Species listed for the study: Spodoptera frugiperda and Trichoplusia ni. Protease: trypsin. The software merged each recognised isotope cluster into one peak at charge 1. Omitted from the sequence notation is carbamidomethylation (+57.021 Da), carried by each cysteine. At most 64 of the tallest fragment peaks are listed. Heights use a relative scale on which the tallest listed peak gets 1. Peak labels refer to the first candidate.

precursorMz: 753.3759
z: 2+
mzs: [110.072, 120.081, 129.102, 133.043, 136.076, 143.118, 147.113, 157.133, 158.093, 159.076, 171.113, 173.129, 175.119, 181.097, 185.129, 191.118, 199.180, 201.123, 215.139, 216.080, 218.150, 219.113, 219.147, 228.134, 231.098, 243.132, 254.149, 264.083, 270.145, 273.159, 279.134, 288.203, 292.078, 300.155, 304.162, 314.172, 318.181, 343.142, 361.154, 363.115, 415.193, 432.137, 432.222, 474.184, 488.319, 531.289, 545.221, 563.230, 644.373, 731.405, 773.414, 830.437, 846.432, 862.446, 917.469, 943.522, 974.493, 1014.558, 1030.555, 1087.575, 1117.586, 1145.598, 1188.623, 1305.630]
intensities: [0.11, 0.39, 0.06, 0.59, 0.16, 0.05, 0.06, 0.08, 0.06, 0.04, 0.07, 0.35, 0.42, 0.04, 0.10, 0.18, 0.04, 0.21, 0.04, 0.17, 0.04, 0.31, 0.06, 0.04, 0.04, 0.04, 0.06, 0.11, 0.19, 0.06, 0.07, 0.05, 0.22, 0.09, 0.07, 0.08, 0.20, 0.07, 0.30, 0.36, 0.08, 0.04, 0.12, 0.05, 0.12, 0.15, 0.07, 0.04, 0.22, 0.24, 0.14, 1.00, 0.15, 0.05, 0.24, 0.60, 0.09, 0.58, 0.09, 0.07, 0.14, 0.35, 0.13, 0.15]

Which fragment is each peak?
| m/z | ion |
|---|---|
| 175.12 | y1 +R |
| 304.16 | y2 +E |
| 432.22 | y3 +Q |
| 531.29 | y4 +V |
| 644.37 | y5 +I |
| 773.41 | y6 +E |
| 830.44 | y7 +G |
| 943.52 | y8 +L |
| 1014.56 | y9 +A |
| 1145.60 | y10 +M |
| 1305.63 | y11 +C |
| 201.12 | b2 +SL |
| 361.15 | b3 +C |
| 563.23 | b5 +MA |
| 158.09 | y1-NH3 |
| 415.19 | y3-NH3 |
| 343.14 | b3-H2O |
| 474.18 | b4-H2O |
| 545.22 | b5-H2O |
| 173.13 | a2 |
| 143.12 | internal LG-CO |
| 157.13 | internal AL-CO |
| 171.11 | internal LG |
| 185.13 | internal AL |
| 215.14 | internal EI-CO |
| 228.13 | internal VQ |
| 243.13 | internal EI |
| 264.08 | internal CM-CO |
| 292.08 | internal CM |
| 300.16 | internal LGE |
| 363.12 | internal CMA |
| 133.04 | Imm-C(cam) |

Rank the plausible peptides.
SLCMALGEIVQER
Confidence in the match: 99%

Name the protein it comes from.
DNA repair protein RAD50 (LOC118268905, A0A9R0E989, Spodoptera frugiperda), residues 1243 to 1255; the same sequence is also encoded elsewhere (other genes: 2).

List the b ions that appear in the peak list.
b2, b3 and b5.

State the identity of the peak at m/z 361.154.
mz=361.154; ion=b3; description=the first 3 residues (SLC), charge 1+

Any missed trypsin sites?
No missed cleavages.